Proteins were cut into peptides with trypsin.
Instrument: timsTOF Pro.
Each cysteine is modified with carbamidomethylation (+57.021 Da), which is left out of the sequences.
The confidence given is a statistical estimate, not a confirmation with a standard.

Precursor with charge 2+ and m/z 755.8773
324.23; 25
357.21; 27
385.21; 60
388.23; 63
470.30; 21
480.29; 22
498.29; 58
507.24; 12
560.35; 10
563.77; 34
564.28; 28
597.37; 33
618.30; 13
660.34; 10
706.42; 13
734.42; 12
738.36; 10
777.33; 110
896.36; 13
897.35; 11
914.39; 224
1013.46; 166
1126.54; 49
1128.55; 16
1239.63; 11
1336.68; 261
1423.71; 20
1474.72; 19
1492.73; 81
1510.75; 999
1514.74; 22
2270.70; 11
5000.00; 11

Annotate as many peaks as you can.
324.23 is int(PII), 357.21 is a4, 385.21 is b4, 388.23 is y4, 470.30 is a5, 480.29 is b5-H2O, 498.29 is b5, 507.24 is y9++, 563.77 is y10++, 597.37 is b6, 660.34 is y12-NH3++, 734.42 is b7, 777.33 is y7, 897.35 is y8-NH3, 914.39 is y8, 1013.46 is y9, 1126.54 is y10, 1239.63 is y11, 1336.68 is y12, 1423.71 is y13, 1510.75 is parent

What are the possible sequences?
SSPIIVHCNDGVGR
Assignment confidence: 0.99

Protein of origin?
Receptor-type tyrosine-protein phosphatase N2 (EDS130_LOCUS11066, A0A814BE17, Adineta ricciae), residues 775 to 788; number of other genes with the same peptide: 6.

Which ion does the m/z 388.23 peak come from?
mz=388.23; ion=y4; description=the last 4 residues (GVGR), charge 1+

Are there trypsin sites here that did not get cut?
No, none.

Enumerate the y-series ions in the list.
y4, y7, y8, y9, y10, y11, y12 and y13.